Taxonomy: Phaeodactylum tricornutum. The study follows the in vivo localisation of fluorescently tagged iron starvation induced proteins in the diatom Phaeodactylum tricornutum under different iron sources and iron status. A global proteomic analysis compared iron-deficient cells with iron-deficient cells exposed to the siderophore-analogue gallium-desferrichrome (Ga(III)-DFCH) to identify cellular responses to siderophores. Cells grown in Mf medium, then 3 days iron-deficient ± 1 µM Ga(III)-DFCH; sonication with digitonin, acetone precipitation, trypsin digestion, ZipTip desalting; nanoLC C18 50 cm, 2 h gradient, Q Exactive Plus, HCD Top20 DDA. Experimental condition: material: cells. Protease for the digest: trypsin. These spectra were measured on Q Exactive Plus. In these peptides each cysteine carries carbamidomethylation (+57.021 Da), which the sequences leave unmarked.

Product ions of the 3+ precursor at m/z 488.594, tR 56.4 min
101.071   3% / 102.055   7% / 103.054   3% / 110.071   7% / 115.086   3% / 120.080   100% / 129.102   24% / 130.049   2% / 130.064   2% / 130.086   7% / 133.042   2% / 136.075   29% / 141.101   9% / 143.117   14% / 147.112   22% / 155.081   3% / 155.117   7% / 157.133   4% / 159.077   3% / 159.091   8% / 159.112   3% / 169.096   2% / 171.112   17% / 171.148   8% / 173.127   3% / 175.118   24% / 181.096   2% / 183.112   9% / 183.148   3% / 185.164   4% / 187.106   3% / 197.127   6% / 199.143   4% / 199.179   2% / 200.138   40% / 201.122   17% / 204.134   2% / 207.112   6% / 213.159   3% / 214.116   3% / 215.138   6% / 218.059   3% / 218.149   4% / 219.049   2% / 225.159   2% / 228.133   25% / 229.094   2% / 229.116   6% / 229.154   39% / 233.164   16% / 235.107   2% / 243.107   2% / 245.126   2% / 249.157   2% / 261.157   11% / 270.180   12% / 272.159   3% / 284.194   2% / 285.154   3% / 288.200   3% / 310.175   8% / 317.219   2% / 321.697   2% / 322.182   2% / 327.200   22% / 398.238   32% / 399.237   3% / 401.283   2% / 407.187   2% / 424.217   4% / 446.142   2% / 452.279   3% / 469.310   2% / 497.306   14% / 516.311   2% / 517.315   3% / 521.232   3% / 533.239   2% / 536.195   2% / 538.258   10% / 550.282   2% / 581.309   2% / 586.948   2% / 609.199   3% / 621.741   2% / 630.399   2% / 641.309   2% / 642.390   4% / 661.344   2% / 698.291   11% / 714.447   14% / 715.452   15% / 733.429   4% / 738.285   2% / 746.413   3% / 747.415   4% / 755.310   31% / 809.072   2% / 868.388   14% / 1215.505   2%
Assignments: 147.112 (y1 +K); 310.175 (y2 +Y); 424.217 (y3 +N); 538.258 (y4 +N); 698.291 (y5 +C); 755.310 (y6 +G); 868.388 (y7 +L); 228.133 (b2 +NI); 327.200 (b3 +V); 398.238 (b4 +A); 497.306 (b5 +V); 129.102 (y1-H2O); 130.086 (y1-NH3); 407.187 (y3-NH3); 521.232 (y4-NH3); 738.285 (y6-NH3); 200.138 (a2); 469.310 (a5); 270.180 (internal VAV); 284.194 (internal IVA); 446.142 (internal GCNN); 133.042 (immonium C(cam)); 136.075 (immonium Y)
Leading candidate: NIVAVVLGCNNYK
ID confidence: secure
Other possibilities: none close
Modified residues: only the fixed ones | Cleavages seen: 11 of 12 | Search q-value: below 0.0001 | Species: Phaeodactylum tricornutum | Neutral mass: 1462.760 Da